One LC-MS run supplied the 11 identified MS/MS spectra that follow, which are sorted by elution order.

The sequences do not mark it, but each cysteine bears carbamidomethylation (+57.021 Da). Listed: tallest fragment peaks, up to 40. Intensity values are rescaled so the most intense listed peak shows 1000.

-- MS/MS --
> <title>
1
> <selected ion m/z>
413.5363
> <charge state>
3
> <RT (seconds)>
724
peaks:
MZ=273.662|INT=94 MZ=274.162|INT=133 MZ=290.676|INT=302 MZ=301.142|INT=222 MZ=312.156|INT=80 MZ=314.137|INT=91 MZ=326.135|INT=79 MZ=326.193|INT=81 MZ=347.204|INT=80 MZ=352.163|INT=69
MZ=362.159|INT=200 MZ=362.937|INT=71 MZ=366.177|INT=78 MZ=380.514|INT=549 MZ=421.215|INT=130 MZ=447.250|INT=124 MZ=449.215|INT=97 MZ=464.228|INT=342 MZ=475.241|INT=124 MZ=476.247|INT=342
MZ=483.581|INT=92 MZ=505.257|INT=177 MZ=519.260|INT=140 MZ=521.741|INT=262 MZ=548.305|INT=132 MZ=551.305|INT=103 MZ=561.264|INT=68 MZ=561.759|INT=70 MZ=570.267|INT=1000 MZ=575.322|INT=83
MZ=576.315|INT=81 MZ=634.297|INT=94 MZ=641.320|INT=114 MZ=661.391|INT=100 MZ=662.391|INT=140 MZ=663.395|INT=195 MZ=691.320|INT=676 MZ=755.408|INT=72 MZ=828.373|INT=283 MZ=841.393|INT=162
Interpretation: VPDVHGEAQMR 0.99
Peak assignments: 312.16 [b3+], 352.16 [int DVH], 380.51 [y10+++], 449.22 [int PDVH], 464.23 [y8++], 505.26 [y4+], 521.74 [y9++], 561.26 [y10-H2O++], 561.76 [y10-NH3++], 570.27 [y10++], 634.30 [y5+], 691.32 [y6+], 828.37 [y7+]
Further peaks fit a co-eluting peptide: HSHLVLTSAAAK [z=3] - 362.16 [b3+], 475.24 [b4+], 548.31 [y6+], 661.39 [y7+]

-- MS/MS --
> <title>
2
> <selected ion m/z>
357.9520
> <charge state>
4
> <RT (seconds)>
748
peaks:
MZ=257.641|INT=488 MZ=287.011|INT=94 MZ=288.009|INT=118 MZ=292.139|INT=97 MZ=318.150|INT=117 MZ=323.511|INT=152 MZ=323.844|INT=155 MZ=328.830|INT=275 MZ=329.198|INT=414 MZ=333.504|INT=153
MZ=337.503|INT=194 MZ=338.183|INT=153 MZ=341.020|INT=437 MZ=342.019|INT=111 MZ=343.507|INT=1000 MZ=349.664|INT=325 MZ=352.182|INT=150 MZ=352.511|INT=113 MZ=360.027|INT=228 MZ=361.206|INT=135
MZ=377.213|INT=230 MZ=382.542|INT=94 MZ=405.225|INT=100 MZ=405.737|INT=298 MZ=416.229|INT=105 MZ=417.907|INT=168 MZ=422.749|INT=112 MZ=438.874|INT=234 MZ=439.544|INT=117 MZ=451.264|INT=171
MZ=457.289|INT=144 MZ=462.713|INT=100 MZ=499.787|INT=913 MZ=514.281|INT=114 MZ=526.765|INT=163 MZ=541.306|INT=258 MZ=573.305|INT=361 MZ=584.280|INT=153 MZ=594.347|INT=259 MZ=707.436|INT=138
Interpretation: IGIM[+15.9949]PGHIHKPGR 0.99
Peak assignments: 292.14 [int PGH], 318.15 [int GIM[+15.9949]], 329.20 [y3+], 382.54 [y10+++], 405.23 [int PGHI], 422.75 [y7++], 451.26 [y8++], 457.29 [y4+], 499.79 [y9++], 541.31 [y10-CH4SO++], 573.31 [y10++], 594.35 [y5+], 707.44 [y6+]

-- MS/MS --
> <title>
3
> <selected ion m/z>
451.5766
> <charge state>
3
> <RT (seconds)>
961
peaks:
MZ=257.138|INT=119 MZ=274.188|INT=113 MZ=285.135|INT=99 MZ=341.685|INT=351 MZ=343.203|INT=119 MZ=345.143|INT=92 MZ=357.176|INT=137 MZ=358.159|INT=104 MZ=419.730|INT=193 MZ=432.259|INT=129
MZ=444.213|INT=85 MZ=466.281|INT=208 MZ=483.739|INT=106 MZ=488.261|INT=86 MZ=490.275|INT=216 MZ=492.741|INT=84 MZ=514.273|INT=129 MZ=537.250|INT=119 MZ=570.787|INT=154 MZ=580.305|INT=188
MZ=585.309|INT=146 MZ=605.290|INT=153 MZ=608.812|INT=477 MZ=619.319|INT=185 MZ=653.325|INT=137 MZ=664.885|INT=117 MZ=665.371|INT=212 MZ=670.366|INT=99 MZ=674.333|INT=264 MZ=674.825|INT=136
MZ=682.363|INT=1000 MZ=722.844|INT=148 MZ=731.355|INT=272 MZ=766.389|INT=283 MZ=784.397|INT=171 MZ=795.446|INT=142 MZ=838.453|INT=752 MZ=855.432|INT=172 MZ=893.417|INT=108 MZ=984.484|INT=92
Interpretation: LVGVEAGGHGLDTK 0.90
Peak assignments: 483.74 [y10-H2O++], 492.74 [y10++], 570.79 [y12++], 653.33 [y6-NH3+], 665.37 [b8-H2O+], 766.39 [y8-H2O+], 784.40 [y8+], 855.43 [y9+], 984.48 [y10+]
Further peaks fit a co-eluting peptide: VTNEIIPATTHR [z=3] - 444.21 [b4+], 514.27 [y4+], 585.31 [y5+], 682.36 [y6+], 795.45 [y7+]

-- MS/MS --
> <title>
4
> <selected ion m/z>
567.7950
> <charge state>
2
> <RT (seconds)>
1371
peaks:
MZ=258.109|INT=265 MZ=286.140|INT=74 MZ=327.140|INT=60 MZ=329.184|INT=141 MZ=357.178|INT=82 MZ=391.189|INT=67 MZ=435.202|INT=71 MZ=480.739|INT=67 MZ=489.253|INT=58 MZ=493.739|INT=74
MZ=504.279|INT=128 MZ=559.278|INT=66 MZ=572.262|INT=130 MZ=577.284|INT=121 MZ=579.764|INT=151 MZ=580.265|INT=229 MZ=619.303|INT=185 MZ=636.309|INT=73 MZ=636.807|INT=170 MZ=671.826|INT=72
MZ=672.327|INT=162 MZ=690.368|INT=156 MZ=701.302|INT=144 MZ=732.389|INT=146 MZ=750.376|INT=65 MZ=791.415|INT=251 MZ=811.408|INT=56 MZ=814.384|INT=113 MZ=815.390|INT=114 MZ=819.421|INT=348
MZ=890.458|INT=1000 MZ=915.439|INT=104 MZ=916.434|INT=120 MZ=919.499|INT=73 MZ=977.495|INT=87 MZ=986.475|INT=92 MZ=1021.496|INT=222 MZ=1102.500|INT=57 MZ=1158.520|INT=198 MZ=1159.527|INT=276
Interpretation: IMASLDISER 0.99
Peak assignments: 391.19 [y3+], 504.28 [y4+], 559.28 [precursor-NH3++], 619.30 [y5+], 732.39 [y6+], 819.42 [y7+], 890.46 [y8+], 1021.50 [y9+]
Further peaks fit a co-eluting peptide: AEGVALGDATLEHMER [z=3] - 258.11 [b3+], 357.18 [b4+], 435.20 [y3+], 572.26 [y4+], 701.30 [y5+], 814.38 [y6+], 915.44 [y7+], 986.48 [y8+], 1158.52 [y10+]

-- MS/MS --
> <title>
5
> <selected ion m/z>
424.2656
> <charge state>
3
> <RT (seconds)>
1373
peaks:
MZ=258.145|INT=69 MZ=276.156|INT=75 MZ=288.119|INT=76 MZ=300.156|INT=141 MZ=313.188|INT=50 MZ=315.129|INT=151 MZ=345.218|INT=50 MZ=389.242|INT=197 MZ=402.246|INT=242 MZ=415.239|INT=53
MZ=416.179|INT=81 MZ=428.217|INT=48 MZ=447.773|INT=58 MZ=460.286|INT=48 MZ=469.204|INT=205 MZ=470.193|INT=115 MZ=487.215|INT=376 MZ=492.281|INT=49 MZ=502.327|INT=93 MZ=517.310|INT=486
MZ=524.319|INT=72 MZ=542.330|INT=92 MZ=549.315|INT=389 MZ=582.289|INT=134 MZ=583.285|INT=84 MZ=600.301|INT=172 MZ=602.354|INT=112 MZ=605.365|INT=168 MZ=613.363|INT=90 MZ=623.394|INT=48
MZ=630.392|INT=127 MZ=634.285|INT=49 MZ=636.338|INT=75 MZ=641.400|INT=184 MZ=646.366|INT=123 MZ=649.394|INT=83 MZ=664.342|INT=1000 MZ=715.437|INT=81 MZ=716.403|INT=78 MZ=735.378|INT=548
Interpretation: KQLATVLGATLR 0.90
Peak assignments: 460.29 [y4+], 517.31 [y5+], 524.32 [b5-H2O+], 542.33 [b5+], 613.36 [y6-NH3+], 623.39 [b6-H2O+], 630.39 [y6+], 641.40 [b6+]

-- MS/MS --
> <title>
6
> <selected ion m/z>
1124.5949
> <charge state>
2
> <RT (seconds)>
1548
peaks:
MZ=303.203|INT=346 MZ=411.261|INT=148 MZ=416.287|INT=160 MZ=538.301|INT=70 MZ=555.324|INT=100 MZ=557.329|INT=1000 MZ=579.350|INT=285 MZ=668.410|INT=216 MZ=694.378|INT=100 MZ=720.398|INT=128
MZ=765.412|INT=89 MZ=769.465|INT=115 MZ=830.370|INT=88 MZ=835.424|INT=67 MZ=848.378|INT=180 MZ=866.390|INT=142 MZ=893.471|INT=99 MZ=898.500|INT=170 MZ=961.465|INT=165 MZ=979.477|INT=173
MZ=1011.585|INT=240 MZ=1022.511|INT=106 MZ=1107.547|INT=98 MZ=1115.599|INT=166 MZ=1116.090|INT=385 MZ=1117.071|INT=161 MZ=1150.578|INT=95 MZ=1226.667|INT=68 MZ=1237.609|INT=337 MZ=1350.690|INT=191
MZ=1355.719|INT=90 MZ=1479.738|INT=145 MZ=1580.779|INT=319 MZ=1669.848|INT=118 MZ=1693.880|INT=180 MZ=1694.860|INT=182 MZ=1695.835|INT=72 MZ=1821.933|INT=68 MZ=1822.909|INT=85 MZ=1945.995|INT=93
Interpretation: KLNAQLTELSQEQADYIGVK 0.99
Peak assignments: 303.20 [y3+], 416.29 [y4+], 538.30 [b5-NH3+], 555.32 [b5+], 579.35 [y5+], 668.41 [b6+], 694.38 [y6+], 765.41 [y7+], 769.47 [b7+], 835.42 [b15++], 893.47 [y8+], 898.50 [b8+], 1011.59 [b9+], 1022.51 [y9+], 1115.60 [precursor-H2O++], 1116.09 [precursor-NH3++], 1150.58 [y10+], 1226.67 [b11+], 1237.61 [y11+], 1350.69 [y12+], 1355.72 [b12+], 1479.74 [y13+], 1580.78 [y14+], 1669.85 [b15+], 1693.88 [y15+], 1821.93 [y16+], 1946.00 [b17+]

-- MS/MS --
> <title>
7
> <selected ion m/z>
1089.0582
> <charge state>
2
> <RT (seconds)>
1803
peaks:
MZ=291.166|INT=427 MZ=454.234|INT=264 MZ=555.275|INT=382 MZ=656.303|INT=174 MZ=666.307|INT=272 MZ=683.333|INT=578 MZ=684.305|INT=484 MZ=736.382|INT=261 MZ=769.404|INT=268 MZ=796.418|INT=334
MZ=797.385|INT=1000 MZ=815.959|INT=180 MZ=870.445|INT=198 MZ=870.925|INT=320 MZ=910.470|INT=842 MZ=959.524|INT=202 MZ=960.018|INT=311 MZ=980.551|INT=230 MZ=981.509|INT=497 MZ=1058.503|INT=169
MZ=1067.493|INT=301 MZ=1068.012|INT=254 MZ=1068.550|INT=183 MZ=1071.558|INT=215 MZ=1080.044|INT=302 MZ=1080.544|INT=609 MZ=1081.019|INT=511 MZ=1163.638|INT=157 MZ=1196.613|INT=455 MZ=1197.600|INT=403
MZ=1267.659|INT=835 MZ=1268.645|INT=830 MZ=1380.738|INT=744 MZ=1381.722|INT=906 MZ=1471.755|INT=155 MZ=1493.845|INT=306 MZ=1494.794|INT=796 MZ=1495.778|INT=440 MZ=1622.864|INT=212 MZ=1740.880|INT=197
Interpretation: SGDLSSHLIASEALIQTYSGK 0.99
Peak assignments: 291.17 [y3+], 454.23 [y4+], 555.28 [y5+], 656.30 [a7+], 666.31 [y6-NH3+], 683.33 [y6+], 684.31 [b7+], 796.42 [y7+], 797.39 [b8+], 815.96 [y15++], 910.47 [b9+], 959.52 [y18++], 960.02 [y18++ iso1], 980.55 [y9+], 981.51 [b10+], 1068.55 [b11+], 1080.04 [precursor-H2O++], 1080.54 [precursor-NH3++], 1196.61 [y11+], 1197.60 [b12+], 1267.66 [y12+], 1268.65 [b13+], 1380.74 [y13+], 1381.72 [b14+], 1493.85 [y14+], 1494.79 [b15+], 1622.86 [b16+]

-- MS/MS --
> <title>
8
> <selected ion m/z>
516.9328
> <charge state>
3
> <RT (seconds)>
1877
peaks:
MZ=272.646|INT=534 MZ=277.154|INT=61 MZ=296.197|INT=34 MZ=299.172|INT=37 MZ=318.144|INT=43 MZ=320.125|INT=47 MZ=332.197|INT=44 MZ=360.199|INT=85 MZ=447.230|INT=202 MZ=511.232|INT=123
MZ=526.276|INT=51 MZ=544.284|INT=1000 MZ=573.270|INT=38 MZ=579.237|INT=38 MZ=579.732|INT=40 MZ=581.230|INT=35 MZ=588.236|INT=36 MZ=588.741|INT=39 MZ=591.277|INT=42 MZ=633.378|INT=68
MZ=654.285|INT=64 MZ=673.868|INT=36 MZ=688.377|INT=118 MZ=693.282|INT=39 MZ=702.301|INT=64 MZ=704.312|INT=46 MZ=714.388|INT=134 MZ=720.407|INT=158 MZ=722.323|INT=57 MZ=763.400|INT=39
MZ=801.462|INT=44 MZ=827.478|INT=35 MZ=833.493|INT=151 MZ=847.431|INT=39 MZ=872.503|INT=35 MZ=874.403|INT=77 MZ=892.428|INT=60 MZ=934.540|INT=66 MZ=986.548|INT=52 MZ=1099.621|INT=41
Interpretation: ATFGDVMLGIPSGGAR 0.90
Peak assignments: 272.65 [y6++], 320.13 [int FGD], 360.20 [y4+], 447.23 [y5+], 526.28 [y6-H2O+], 544.28 [y6+], 573.27 [b6-H2O+], 591.28 [b6+], 704.31 [b7-H2O+], 714.39 [y8+], 722.32 [b7+], 827.48 [y9+], 892.43 [b9+]
Further peaks fit a co-eluting peptide: ATYLLNALGTHVFK [z=3] - 688.38 [y6+], 801.46 [y7+], 872.50 [y8+], 986.55 [y9+], 1099.62 [y10+]

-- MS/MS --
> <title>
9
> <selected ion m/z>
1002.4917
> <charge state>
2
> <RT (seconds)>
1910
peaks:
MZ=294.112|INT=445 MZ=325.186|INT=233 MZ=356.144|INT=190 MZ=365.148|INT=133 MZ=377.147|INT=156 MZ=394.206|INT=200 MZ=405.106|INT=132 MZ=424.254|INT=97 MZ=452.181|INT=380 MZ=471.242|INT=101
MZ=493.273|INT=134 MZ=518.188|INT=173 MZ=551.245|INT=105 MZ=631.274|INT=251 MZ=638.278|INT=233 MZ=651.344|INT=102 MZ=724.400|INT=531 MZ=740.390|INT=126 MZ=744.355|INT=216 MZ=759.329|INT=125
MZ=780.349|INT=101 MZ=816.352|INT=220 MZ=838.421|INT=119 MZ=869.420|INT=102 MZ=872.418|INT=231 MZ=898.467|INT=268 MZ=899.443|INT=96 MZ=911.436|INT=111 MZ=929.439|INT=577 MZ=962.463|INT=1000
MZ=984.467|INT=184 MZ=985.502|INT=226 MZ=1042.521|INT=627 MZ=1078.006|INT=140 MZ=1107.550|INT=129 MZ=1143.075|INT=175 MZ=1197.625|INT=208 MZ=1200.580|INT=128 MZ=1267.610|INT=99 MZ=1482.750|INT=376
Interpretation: IIDECIGAGLPQVSVSAAM[+15.9949]G 0.99
Peak assignments: 294.11 [y3+], 325.19 [int PQV], 365.15 [y4+], 377.15 [int SAAM[+15.9949]], 405.11 [int DEC], 452.18 [y5+], 471.24 [b4+], 518.19 [int IDEC], 551.25 [y6+], 631.27 [b5+], 638.28 [y7+], 744.36 [b6+], 872.42 [b8+], 911.44 [b9-H2O+], 929.44 [b9+], 962.46 [y10+], 1042.52 [b10+], 1267.61 [b12+]

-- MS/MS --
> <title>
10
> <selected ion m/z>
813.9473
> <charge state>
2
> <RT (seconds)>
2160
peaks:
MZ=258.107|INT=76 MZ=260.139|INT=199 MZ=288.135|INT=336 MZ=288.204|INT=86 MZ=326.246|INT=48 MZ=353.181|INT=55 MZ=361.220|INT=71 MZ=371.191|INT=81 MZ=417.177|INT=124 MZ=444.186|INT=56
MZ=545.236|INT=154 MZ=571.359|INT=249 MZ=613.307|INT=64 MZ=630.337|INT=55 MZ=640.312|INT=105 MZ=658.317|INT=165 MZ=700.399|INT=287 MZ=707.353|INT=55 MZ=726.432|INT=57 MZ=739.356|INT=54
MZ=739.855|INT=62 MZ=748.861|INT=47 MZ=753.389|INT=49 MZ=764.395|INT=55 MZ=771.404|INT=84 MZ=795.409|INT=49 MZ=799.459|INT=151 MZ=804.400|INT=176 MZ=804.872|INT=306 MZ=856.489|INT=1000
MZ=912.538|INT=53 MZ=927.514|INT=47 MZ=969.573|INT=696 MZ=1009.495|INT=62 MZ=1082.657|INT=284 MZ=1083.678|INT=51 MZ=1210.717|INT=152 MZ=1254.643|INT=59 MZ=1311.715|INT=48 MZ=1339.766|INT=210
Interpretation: TWEQLLGVEPISVR 0.99
Peak assignments: 258.11 [int EQ], 260.14 [a2+], 288.14 [b2+], 353.18 [int EQL-H2O], 361.22 [y3+], 371.19 [int EQL], 417.18 [b3+], 444.19 [int WEQ], 545.24 [b4+], 571.36 [y5+], 640.31 [b5-H2O+], 658.32 [b5+], 700.40 [y6+], 753.39 [b6-H2O+], 771.40 [b6+], 856.49 [y8+], 969.57 [y9+], 1082.66 [y10+], 1210.72 [y11+], 1339.77 [y12+]

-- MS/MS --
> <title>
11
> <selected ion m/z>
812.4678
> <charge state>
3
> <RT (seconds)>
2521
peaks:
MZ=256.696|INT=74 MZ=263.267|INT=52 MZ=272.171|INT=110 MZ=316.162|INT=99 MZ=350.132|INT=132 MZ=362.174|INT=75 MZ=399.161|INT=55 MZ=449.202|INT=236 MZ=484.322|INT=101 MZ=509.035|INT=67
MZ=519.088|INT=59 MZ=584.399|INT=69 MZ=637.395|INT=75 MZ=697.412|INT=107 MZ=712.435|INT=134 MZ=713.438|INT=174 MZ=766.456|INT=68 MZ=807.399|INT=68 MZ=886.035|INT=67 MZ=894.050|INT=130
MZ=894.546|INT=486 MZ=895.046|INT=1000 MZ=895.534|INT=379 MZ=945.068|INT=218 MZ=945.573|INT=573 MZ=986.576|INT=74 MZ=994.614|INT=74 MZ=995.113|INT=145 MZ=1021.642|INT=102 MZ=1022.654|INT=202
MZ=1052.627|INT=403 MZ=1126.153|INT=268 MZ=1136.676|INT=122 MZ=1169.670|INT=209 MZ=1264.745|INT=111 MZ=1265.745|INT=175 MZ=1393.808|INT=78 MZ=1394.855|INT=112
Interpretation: VSFDVTPALLKENPLVEVVLPR 0.90
Peak assignments: 272.17 [y2+], 316.16 [b3-H2O+], 449.20 [b4+], 484.32 [y4+], 712.44 [y6+], 894.05 [y16++], 1021.64 [y9+], 1264.75 [y11+]

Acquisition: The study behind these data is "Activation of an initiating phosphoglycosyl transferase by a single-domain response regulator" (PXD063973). Species sampled: Myxococcus xanthus DK 1622. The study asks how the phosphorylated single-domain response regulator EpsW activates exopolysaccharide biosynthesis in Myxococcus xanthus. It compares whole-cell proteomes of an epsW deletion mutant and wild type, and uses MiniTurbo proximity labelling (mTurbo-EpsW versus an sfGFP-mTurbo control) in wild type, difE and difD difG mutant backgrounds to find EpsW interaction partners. Conditions of this sample: strain: DK1622 background; material: cells. The digesting enzyme was trypsin. Note that the data were acquired on Orbitrap Exploris 480 with HCD fragmentation.